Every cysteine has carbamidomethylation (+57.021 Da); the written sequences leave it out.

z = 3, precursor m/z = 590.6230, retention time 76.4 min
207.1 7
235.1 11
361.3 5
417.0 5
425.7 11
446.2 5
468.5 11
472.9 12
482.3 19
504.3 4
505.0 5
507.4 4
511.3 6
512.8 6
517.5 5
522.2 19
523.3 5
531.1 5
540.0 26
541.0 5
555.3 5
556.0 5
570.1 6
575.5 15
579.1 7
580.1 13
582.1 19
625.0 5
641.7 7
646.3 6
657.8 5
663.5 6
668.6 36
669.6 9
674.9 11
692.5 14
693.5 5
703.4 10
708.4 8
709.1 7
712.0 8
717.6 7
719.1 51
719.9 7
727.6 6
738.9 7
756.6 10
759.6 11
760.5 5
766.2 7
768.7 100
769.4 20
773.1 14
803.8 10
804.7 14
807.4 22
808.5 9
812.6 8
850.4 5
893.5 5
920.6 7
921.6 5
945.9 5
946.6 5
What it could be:
- (pyro)-QQDTKHELDVAPMFK, firm
Modifications: cyclisation to pyroglutamate on the N-terminus
Elemental formula: C78H120N20O25S
Precursor mass error: +1.0 ppm
Backbone bonds with an ion: 7 of 14
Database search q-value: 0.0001
Ions assigned:
425.7 b7++
472.9 y12+++
482.3 b8++
504.3 y4-H2O
522.2 y4
523.3 y4 iso1
540.0 b9++
625.0 b11++
692.5 y6
693.5 y6 iso1
703.4 b6-H2O
738.9 b13++
807.4 y7
808.5 y7 iso1
812.6 b14++
850.4 b7
920.6 y8
921.6 y8 iso1

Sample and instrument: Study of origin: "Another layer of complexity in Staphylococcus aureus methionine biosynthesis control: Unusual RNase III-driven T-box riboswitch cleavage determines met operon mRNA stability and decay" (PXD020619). The sample derives from Staphylococcus aureus subsp. aureus str. Newman. Conditions of this sample: strain: Newman; material: cells; medium: chemically defined medium without methionine; treatment: methionine addition after methionine deprivation; dose: 10 mM methionine; time: 240 min after methionine addition; method: Orbitrap Elite, label-free. The sample was digested using trypsin. The data were collected using CID fragmentation. Low-resolution MS/MS; allow 0.5 m/z on fragment masses.